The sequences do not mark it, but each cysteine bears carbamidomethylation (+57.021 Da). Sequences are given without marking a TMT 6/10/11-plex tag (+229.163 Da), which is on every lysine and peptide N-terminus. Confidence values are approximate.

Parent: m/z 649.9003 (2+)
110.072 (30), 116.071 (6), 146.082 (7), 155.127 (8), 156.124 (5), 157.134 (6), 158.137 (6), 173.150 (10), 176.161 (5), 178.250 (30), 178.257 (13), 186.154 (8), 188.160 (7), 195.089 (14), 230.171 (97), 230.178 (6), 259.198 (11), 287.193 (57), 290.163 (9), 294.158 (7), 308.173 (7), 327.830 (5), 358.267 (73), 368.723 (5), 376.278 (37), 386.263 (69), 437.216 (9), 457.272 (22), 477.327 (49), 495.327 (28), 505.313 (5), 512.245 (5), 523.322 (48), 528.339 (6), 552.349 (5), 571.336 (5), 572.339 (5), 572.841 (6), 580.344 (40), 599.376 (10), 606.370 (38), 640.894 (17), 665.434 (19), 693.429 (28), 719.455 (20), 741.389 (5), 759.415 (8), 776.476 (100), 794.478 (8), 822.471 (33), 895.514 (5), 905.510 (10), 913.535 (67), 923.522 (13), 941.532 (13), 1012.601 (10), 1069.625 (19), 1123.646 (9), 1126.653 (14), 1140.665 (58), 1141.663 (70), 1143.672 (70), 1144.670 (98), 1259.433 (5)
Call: GVHGLETK [confident]
Molecular formula: C52[13C]8H101N13[15N]2O16
Calculated mass: 1297.7760 Da
Mass error: +7.7 ppm
Share of listed intensity explained: 64%
Backbone bonds with an ion: 7 of 7
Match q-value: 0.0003
Source protein: Probable transaldolase (tal, B8FZ81)
Position in protein: 152-159
Residues the ladder does not order: none
Labelled peaks: imm. H = 110.072, internal-HG = 195.089, intact tag = 230.171, a1+ = 259.198, b1+ = 287.193, internal-VHG = 294.158, internal-HGL = 308.173, a2+ = 358.267, y1+ = 376.278, b2+ = 386.263, internal-HGLE = 437.216, y6++ = 457.272, y2+ = 477.327, a3+ = 495.327, b3-H2O+ = 505.313, b3+ = 523.322, a4+ = 552.349, b4+ = 580.344, y3+ = 606.370, p-H2O++ = 640.894, a5+ = 665.434, b5+ = 693.429, y4+ = 719.455, y5+ = 776.476, a6+ = 794.478, b6+ = 822.471, b7-H2O+ = 905.510, y6+ = 913.535, b7+ = 923.522, y7+ = 1012.601

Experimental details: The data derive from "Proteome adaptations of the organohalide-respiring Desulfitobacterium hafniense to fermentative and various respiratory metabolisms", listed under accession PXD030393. The sample under study is from Desulfitobacterium hafniense DCB-2. Sample conditions: strain: DCB-2; material: cells; extract: OFF-Gel peptide fraction; fraction: 09. The protease used was trypsin. MS instrument: Orbitrap Fusion Lumos | fragmentation: HCD.